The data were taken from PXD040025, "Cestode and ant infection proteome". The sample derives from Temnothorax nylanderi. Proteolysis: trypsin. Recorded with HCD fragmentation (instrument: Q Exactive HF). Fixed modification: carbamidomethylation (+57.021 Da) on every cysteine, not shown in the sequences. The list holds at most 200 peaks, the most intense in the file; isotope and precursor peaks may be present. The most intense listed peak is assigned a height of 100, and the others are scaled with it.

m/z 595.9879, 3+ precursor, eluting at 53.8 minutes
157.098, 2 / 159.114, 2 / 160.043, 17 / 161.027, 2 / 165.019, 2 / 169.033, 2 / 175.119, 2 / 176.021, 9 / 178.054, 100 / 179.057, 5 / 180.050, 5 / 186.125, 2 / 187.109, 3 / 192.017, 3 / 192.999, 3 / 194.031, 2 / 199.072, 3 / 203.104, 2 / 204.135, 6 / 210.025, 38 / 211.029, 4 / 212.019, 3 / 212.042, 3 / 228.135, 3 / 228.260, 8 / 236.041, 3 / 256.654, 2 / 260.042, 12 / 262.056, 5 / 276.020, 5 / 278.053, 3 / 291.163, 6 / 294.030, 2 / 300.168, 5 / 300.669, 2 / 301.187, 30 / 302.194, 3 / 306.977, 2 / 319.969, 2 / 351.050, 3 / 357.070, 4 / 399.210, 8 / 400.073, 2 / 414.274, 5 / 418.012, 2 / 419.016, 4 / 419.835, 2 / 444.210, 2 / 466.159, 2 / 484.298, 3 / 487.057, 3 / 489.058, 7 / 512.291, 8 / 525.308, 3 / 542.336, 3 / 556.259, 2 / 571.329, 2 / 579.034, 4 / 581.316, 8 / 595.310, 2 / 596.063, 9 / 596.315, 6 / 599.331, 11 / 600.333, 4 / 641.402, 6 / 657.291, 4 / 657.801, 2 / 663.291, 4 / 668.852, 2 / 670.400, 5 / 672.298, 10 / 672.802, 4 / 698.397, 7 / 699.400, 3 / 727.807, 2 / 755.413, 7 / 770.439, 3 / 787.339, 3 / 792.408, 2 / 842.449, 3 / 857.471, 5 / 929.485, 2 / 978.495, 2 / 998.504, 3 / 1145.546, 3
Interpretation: RNQISVGSSSEVQLPGK
Probability: 99%
Modified residues: none
Molecular formula: C74H128N24O27
Bond coverage: 13 of 16
Measured neutral mass: 1784.942 Da
Marked peaks: y2 = 204.14, y3 = 301.19, y4 = 414.27, y5 = 542.34, y6 = 641.40, y7 = 770.44, y8 = 857.47, b3 = 399.21, b4 = 512.29, b4++ = 256.65, b5 = 599.33, b5++ = 300.17, b6 = 698.40, b7 = 755.41, b8 = 842.45, b9 = 929.49, b11 = 1145.55, y2-H2O = 186.13, y2-NH3 = 187.11, y5-NH3 = 525.31, b5-H2O = 581.32, b5-H2O++ = 291.16, b10-H2O = 998.50, a4 = 484.30, a5 = 571.33, a6 = 670.40, int(SEVQ) = 444.21, b5++ 13C = 300.67, y3 13C = 302.19, b5 13C = 600.33, b6 13C = 699.40